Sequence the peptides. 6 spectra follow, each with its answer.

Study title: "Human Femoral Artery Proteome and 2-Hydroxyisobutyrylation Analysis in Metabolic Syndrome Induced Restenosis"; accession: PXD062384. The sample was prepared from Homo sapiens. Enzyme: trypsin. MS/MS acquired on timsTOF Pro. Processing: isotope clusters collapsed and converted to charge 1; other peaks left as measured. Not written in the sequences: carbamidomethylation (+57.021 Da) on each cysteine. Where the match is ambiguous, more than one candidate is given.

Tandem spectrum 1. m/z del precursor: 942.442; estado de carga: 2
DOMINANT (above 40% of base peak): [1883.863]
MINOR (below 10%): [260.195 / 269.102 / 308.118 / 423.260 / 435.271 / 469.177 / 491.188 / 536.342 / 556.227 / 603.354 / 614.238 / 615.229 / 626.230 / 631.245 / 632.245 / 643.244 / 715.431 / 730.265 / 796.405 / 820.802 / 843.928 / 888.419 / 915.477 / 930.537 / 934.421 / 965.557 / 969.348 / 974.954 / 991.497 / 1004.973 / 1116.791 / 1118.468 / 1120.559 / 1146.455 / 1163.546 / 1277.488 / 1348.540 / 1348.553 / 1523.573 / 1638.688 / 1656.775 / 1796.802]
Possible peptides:
1. TECNHYNNIMALYLK | 90%
Modified residues: only the fixed ones
Share of listed intensity explained: 68%
Taxon: Homo sapiens
Observed mass: 1882.869 Da
Order not fixed by the main ion series: T1-N7, N8-I9, L14-K15
Assignments: y2 = 260.195, y3 = 423.260, y4 = 536.342, y8 = 965.557, b9 = 1146.455, b10 = 1277.488, b11 = 1348.540, a9 = 1118.468, parent = 1883.863

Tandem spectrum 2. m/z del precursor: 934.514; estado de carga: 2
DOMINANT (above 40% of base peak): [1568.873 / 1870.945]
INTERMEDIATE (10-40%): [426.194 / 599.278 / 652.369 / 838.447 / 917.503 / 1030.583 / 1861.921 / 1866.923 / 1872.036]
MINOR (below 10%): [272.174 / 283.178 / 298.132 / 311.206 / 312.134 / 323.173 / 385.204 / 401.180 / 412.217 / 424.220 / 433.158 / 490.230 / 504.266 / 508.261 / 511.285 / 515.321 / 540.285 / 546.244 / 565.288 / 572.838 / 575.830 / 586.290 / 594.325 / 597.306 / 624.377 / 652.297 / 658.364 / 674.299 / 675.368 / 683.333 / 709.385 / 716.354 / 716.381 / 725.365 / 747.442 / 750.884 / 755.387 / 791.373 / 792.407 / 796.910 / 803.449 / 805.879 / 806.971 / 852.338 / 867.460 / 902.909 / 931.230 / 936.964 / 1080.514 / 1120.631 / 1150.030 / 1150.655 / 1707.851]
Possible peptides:
1. WIPEAQILGGGQVATLSK | 90%
Modified residues: none
Share of listed intensity explained: 33%
Taxon: Homo sapiens
Observed mass: 1867.013 Da
Order not fixed by the main ion series: W1-I2, P3-A5, G11-K18
Assignments: y8 = 803.449, y10 = 917.503, y11 = 1030.583, y16 = 1568.873, b5 = 597.306, b6 = 725.365, b7 = 838.447, b4-H2O = 508.261, a2 = 272.174, int PEAQIL = 652.369

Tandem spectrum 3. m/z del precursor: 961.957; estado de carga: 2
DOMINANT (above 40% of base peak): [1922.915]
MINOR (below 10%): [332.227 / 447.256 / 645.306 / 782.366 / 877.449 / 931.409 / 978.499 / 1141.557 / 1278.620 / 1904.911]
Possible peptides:
1. GQTCVVHYTGMLEDGKK | 90%
Modified residues: only the fixed ones
Share of listed intensity explained: 96%
Taxon: Homo sapiens
Observed mass: 1921.899 Da
Order not fixed by the main ion series: G1-V6, G10-E13, G15-K17
Assignments: y3 = 332.227, y4 = 447.256, y8 = 877.449, y9 = 978.499, y10 = 1141.557, y11 = 1278.620, b6 = 645.306, b7 = 782.366, parent = 1922.915

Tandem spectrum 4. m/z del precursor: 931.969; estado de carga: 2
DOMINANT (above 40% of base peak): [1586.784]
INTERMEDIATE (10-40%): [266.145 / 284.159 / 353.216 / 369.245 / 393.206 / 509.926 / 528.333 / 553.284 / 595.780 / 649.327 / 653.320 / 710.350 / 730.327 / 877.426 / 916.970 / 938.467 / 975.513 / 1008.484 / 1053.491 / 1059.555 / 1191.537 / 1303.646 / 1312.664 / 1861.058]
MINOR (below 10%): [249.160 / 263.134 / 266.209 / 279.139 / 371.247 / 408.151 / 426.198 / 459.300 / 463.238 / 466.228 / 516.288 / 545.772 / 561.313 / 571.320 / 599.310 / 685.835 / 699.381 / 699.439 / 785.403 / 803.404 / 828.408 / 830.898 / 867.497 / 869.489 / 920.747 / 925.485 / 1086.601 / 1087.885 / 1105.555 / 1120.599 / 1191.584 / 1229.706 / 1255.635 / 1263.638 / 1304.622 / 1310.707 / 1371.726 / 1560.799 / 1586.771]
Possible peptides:
1. YIPSVLHDVEMVFDAK | 90%
Modified residues: none
Share of listed intensity explained: 31%
Taxon: Homo sapiens
Observed mass: 1861.923 Da
Order not fixed by the main ion series: Y1-I2, P3-V5, V9-E10, M11-K16
Assignments: y6 = 710.350, y8 = 938.467, y9 = 1053.491, y10++ = 595.780, y11 = 1303.646, y14 = 1586.784, b8 = 925.485, b8++ = 463.238, y5-H2O = 561.313, a2 = 249.160, int PSV = 284.159, int PSVLHD = 649.327

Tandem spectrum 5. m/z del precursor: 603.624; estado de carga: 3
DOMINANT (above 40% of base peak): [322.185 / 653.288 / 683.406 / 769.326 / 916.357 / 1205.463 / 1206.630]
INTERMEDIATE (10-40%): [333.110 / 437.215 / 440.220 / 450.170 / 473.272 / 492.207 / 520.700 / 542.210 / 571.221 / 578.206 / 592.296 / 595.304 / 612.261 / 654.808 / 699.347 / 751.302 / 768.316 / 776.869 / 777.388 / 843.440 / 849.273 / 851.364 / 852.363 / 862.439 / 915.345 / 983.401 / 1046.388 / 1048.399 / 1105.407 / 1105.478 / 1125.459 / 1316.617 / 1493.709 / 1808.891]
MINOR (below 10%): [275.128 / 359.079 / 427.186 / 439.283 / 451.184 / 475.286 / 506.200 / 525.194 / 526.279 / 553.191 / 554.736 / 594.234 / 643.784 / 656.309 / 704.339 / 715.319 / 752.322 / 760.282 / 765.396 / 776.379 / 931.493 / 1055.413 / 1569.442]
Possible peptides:
1. AWGPHCEKCPLPGTAK | 90%
Modified residues: only the fixed ones
Share of listed intensity explained: 15%
Taxon: Homo sapiens
Observed mass: 1807.850 Da
Order not fixed by the main ion series: A1-W2, G3-P4, C6-K8, P12-K16
Assignments: y5 = 473.272, y7 = 683.406, y8 = 843.440, y12++ = 699.347, y14++ = 776.379, b5++ = 275.128, b10++ = 612.261, b9-H2O++ = 554.736

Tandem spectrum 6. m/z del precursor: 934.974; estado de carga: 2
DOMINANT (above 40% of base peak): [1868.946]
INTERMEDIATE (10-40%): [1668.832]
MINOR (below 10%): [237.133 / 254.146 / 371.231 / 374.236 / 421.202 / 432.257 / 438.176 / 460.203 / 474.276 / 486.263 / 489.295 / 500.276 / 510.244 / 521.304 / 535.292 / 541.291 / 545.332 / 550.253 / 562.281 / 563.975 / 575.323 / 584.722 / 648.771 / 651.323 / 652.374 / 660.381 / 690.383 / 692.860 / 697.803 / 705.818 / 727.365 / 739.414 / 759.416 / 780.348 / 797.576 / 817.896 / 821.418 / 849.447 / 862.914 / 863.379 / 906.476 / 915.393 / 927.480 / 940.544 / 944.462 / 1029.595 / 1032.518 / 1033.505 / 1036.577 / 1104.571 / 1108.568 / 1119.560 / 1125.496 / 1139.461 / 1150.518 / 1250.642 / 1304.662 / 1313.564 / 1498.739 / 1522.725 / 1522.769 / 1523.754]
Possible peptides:
1. TVIGDYLGERDEFNIK | 90%
Modified residues: none
Share of listed intensity explained: 45%
Taxon: Homo sapiens
Observed mass: 1867.933 Da
Order not fixed by the main ion series: T1-V2, I3-G4, Y6-R10, D11-E12, N14-K16
Assignments: y3 = 374.236, y4 = 521.304, y12 = 1498.739, y14 = 1668.832, b4 = 371.231, b5 = 486.263, b10 = 1104.571, y8-H2O = 1032.518, y8-NH3 = 1033.505, parent = 1868.946